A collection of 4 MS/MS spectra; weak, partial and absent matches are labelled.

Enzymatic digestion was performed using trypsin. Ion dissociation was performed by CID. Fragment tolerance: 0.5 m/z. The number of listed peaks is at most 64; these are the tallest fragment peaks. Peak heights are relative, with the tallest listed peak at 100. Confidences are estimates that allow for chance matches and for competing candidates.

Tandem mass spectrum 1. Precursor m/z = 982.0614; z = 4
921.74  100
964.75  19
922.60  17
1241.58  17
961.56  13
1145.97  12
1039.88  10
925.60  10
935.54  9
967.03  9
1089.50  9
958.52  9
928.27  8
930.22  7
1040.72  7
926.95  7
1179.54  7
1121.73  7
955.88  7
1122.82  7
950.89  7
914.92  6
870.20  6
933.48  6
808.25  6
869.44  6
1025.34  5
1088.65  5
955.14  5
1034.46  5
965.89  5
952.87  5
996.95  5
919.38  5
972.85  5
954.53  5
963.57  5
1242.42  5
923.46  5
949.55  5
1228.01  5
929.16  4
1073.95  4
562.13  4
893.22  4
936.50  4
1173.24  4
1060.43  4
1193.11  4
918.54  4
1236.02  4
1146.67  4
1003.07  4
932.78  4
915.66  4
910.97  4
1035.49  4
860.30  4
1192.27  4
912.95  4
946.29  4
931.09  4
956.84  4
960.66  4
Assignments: y9 (921.74) | y9 M+1 (922.60) | y19++ or b28+++ (964.75) | y11 (1121.73) | b33+++ or b22-NH3++ (1145.97) | b36+++ or y24-NH3++ (1241.58)
Match: IVAPISDSPKPPPQRVTLTLPVLNAAQSIIFVATGEGK
Reliability: probable

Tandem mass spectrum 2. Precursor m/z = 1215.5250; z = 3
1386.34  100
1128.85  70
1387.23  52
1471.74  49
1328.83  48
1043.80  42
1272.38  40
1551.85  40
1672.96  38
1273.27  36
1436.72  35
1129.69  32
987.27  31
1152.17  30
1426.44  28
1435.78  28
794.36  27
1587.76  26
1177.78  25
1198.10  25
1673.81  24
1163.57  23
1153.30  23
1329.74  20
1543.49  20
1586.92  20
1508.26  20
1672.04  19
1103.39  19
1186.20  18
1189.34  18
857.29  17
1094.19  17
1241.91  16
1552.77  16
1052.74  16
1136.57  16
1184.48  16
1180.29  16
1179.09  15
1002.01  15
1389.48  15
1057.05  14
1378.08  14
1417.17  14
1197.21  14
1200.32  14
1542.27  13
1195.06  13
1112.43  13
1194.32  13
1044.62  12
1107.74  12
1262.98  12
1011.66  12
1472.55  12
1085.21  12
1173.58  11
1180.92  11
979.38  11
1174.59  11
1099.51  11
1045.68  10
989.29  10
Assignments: y6 (794.36) | b9-NH3 (857.29) | y15++ (987.27) | b10 (989.29) | y16++ (1043.80) | b21++ (1094.19) | y18++ (1128.85) | y9 (1184.48) | y19++ (1186.20) | y21++ (1272.38) | y22++ (1328.83) | y23++ (1386.34) | b14 (1389.48) | b26++ (1426.44) | y24++ (1435.78) | y27++ (1586.92) | b30++ (1672.04) | y29++ (1672.96)
Match: NGEGDAC(cam)AVDIDGDGILNERDNC(cam)QYVYNVDQR
Reliability: probable

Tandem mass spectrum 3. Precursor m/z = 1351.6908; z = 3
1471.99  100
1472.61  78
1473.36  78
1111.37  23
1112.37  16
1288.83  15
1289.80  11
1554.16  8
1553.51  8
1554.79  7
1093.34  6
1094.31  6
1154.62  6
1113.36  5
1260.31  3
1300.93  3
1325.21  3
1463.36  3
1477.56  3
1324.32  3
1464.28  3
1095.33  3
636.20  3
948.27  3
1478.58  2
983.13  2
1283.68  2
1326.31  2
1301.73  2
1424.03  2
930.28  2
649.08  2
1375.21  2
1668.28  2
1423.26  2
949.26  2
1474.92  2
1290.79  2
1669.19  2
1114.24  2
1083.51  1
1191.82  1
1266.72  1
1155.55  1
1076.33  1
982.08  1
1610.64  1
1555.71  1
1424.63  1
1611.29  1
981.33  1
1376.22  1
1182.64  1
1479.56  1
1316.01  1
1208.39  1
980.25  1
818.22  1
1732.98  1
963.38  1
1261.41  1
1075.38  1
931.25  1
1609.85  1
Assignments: b8-H2O (930.28) | b8-H2O M+1 (931.25) | b8 (948.27) | b8 M+1 (949.26) | b9-H2O (1093.34) | b9 (1111.37) | b9 M+1 (1112.37) | y24++ (1260.31) | y25++ (1288.83) | y26++ (1324.32) | y29++ (1471.99) | b13 (1477.56) | b13 M+1 (1478.58) | y30++ (1553.51)
Match: SDLFQEDLYPPTAGPDPALTAEEWLGGRDAGPLLISLK
Reliability: probable

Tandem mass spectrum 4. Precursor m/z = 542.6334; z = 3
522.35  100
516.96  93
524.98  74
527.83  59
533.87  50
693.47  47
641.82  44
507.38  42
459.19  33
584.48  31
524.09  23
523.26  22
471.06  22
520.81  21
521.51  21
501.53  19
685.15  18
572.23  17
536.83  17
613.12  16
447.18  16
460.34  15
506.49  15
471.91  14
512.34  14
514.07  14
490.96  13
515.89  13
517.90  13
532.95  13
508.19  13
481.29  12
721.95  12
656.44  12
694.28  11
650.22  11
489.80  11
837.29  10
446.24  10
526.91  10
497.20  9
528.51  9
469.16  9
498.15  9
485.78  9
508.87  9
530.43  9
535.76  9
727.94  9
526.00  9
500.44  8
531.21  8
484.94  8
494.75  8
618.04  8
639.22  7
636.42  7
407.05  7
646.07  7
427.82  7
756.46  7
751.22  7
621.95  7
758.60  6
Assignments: y4 (459.19) | b8++ (471.06) | b9++ (527.83) | prec-H2O+++ (536.83) | y5 (572.23) | b10++ (584.48) | b5 (650.22) | y6 (685.15) | y7 (756.46)
Match: LNERHYGALIGLNR
Reliability: possible